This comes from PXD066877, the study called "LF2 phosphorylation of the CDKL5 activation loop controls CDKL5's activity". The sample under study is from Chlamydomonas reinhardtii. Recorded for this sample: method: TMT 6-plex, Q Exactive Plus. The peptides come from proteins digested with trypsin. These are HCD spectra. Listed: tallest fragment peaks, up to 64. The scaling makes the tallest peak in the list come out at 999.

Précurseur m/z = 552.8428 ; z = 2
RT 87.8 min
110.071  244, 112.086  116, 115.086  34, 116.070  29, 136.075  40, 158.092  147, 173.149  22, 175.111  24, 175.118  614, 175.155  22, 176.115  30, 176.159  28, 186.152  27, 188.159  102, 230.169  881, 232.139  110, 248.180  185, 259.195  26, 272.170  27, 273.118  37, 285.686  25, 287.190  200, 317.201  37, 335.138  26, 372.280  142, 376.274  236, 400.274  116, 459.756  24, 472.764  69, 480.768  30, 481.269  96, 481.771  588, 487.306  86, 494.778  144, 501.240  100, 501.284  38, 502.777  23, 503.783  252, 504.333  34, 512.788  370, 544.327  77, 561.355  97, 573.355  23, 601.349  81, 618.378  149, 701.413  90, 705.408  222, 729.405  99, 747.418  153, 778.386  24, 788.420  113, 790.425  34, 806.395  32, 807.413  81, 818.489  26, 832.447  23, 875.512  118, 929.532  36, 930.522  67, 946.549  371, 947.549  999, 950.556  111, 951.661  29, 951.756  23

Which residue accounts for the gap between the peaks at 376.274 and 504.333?
The gap is 128.059, which matches glutamine (Q), residue mass 128.059.

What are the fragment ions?
376.27 is y1 | 504.33 is y2 | 561.36 is y3 | 618.38 is y4 | 705.41 is y5 | 818.49 is y6 | 287.19 is b1 | 400.27 is b2 | 487.31 is b3 | 544.33 is b4 | 601.35 is b5 | 729.41 is b6 | 259.20 is a1 | 372.28 is a2 | 573.36 is a5 | 701.41 is a6 | 230.17 is whole tag

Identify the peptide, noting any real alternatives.
[TMT6plex]-GLSGGQK[TMT6plex]
Conf.: 0.98

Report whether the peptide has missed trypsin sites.
The peptide contains none.

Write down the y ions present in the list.
y1, y2, y3, y4, y5 and y6.

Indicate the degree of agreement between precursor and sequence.
+0.5 ppm, based on a calculated m/z of 552.8425.

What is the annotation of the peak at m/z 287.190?
The ion at m/z 287.190 is b1, corresponding to the first residue (G), charge 1+.